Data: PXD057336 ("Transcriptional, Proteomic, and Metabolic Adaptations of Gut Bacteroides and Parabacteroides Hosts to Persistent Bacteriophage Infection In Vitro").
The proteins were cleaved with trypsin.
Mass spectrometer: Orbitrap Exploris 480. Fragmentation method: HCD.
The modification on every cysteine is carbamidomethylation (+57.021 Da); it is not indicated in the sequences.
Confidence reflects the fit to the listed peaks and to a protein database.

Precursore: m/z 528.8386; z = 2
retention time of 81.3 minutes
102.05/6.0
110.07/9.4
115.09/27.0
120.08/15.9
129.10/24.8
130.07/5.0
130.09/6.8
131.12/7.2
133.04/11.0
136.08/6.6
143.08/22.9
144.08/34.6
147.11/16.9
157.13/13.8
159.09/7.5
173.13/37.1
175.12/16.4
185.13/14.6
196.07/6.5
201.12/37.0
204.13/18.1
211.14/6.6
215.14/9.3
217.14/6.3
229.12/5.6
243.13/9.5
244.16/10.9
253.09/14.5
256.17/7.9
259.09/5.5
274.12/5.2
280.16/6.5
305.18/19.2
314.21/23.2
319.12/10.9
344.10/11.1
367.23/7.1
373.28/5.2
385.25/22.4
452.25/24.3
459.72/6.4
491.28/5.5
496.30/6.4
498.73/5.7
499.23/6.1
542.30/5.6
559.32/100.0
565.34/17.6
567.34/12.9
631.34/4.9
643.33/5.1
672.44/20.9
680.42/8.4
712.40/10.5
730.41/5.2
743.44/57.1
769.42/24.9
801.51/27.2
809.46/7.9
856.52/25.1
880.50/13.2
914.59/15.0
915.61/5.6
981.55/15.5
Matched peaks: immonium E = 102.05 | a2 = 115.09 | y1-H2O = 129.10 | y1-NH3 = 130.09 | b2 = 143.08 | y1 = 147.11 | b3 = 256.17 | y3 = 373.28 | y7 = 801.51 | y8 = 914.59
Best match: AALESIVLLK (good)
Molecular formula: C49H89N11O14; Mass error: +3.4 ppm; Bonds covered: 4 of 9; Residues the ladder does not order: E4-V7
Another precursor seems to contribute: AALCWTAEIAHLAR, charge 3, m/z 528.28; its peaks: y1 = 175.12 | y4 = 496.30 | y5 = 567.34 | y6 = 680.42 | y7 = 809.46 | y8 = 880.50 | y9 = 981.55